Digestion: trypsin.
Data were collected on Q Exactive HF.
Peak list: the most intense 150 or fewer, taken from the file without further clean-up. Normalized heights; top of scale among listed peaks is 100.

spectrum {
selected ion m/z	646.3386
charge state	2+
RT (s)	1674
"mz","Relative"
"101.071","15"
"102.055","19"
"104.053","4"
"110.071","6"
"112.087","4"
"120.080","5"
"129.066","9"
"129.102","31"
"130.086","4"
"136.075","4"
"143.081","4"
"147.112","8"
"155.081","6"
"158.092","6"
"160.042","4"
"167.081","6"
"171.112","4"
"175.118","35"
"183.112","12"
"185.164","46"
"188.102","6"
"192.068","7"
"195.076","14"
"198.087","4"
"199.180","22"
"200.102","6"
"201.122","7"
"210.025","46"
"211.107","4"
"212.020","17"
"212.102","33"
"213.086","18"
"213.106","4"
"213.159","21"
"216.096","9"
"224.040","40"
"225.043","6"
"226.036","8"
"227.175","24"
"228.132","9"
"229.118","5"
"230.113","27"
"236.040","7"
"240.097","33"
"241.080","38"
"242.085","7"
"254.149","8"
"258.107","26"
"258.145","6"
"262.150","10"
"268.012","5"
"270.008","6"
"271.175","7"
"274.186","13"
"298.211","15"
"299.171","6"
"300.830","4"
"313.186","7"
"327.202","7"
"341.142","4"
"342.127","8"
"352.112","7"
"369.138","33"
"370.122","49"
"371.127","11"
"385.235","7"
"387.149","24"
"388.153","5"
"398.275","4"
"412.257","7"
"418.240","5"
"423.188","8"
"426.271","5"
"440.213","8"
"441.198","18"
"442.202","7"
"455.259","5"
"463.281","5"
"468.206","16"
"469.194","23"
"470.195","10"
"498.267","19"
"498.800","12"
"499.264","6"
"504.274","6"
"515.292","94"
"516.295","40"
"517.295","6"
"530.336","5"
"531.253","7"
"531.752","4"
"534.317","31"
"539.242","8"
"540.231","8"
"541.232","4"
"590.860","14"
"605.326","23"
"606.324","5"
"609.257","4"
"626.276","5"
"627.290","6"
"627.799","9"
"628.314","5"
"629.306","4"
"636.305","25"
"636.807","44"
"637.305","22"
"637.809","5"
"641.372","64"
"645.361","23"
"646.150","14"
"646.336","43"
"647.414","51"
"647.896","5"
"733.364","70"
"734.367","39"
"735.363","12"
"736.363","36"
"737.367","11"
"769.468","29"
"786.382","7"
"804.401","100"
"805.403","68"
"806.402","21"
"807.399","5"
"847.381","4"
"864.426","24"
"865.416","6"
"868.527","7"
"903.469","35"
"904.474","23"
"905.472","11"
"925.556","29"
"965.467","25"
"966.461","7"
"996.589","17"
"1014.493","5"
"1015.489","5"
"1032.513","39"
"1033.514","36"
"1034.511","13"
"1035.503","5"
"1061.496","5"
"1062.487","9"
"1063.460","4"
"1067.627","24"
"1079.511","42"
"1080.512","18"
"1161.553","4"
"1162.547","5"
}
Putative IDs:
#1 VLNTQMTTEVR (almost certain)
Modified residues: none
Elemental formula: C53H94N16O19S
Monoisotopic mass: 1290.6602 Da
Bonds covered: 8 of 10
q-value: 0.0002
Residues the ladder does not order: V1-L2, T8-E9
Assigned peaks: 101.071 -> imm Q | 102.055 -> imm E | 104.053 -> imm M | 112.087 -> imm R-NH3 | 158.092 -> y1-NH3 | 175.118 -> y1 | 185.164 -> a2 | 213.159 -> b2 | 274.186 -> y2 | 327.202 -> b3 | 504.274 -> y4 | 531.253 -> y9-H2O^2+ | 531.752 -> y9-H2O^2+ isotope | 605.326 -> y5 | 606.324 -> y5 isotope | 736.363 -> y6 | 737.367 -> y6 isotope | 864.426 -> y7 | 965.467 -> y8 | 1061.496 -> y9-H2O | 1062.487 -> y9-NH3 | 1079.511 -> y9 | 1080.512 -> y9 isotope
Probably co-isolated: QEEVASMPGVSR, charge 2, m/z 645.31; its peaks: 258.107 -> b2 | 262.150 -> y2 | 387.149 -> b3 | 418.240 -> y4 | 515.292 -> y5 | 646.336 -> y6 | 733.364 -> y7 | 804.401 -> y8 | 903.469 -> y9 | 1032.513 -> y10 | 1161.553 -> y11